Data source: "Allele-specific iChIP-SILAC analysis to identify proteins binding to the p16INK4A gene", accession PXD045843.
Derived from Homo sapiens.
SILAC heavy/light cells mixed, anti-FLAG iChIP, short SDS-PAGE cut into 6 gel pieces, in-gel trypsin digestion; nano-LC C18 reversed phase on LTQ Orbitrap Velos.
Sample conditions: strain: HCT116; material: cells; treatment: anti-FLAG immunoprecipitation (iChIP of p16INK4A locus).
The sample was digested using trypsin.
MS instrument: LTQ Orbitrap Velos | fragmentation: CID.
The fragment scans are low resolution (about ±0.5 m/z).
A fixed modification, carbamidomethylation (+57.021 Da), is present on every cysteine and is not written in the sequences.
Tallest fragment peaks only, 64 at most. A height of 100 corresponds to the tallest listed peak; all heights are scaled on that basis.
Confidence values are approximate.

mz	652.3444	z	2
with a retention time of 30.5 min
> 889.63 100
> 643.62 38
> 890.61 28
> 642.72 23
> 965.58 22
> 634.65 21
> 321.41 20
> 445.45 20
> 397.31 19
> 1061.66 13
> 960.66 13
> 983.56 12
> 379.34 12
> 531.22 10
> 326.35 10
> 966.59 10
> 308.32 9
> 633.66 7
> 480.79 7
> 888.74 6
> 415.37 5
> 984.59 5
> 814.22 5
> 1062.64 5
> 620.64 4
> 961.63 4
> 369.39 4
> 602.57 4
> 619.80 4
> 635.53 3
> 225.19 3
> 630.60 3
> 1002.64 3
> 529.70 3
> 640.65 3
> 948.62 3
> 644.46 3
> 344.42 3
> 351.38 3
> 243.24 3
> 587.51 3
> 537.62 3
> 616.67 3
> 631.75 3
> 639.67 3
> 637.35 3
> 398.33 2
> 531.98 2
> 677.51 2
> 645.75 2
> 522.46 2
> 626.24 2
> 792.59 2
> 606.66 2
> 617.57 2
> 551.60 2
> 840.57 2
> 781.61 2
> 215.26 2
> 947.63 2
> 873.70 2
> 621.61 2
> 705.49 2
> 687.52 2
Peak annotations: a2 (215.26), b2-H2O (225.19), b2 (243.24), y3 (321.41), b3-H2O (326.35), b3 (344.42), b4-H2O (397.31), b4 (415.37), y8++ (445.45), prec-H2O++ (643.62), y6 (677.51), y7 (792.59), y8 (889.63), y8 isotope (890.61), y9 (960.66), y9 isotope (961.63), b9-H2O (965.58), b9 (983.56), b9 isotope (984.59), y10 (1061.66)
Candidate sequences:
#1 ELTAPDENIPAK(+6.02) (confidence 99%)
Monoisotopic mass: 1302.6763 Da; Share of listed intensity explained: 62%; Cleavages seen: 6 of 11; Source protein: DNA topoisomerase 1 (TOP1, P11387); Position in protein: 604-615; Protein's organism: Homo sapiens; Residues the ladder does not order: E1-L2, E7-I9, P10-K12